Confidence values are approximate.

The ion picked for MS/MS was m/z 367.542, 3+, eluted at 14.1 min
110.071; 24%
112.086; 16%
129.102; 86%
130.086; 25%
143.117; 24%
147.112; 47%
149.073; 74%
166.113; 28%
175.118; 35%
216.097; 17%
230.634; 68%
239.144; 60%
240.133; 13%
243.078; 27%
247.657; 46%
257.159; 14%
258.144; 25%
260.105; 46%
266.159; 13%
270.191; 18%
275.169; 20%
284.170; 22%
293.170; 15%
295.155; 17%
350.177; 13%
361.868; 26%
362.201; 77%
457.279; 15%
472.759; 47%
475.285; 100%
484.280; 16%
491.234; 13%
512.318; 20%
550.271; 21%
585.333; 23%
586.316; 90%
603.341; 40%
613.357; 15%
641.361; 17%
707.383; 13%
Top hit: RLLEEERR (prob. 99%)
Theoretical neutral mass: 1099.6098 Da
Share of listed intensity explained: 25%
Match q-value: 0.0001
Protein match: Protein PRRC2B (PRRC2B, Q5JSZ5)
Observed mass: 1099.604 Da
Residues the ladder does not order: L3-E4
Peaks accounted for: 112.09 imm. R-NH3 | 166.11 y2(2+) | 175.12 y1 | 230.63 y3(2+) | 247.66 b4-H2O(2+) | 270.19 b2 | 295.16 y4(2+) | 361.87 precursor-NH3(3+) | 472.76 y7(2+) | 512.32 b4 | 641.36 b5

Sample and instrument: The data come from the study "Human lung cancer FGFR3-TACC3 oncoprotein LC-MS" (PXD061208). Species sampled: Homo sapiens. RIPA lysis, anti-FLAG M2 bead immunoprecipitation, FASP trypsin digestion; nanoLC (C18, 60 min gradient) on Orbitrap Exploris 480 with FAIMS (-40/-60 V), DDA HCD, label-free. Recorded for this sample: strain: A549; material: cell lysate immunoprecipitate; extract: anti-FLAG immunoprecipitation. Digestion: trypsin. Instrument = Orbitrap Exploris 480; fragmentation = HCD.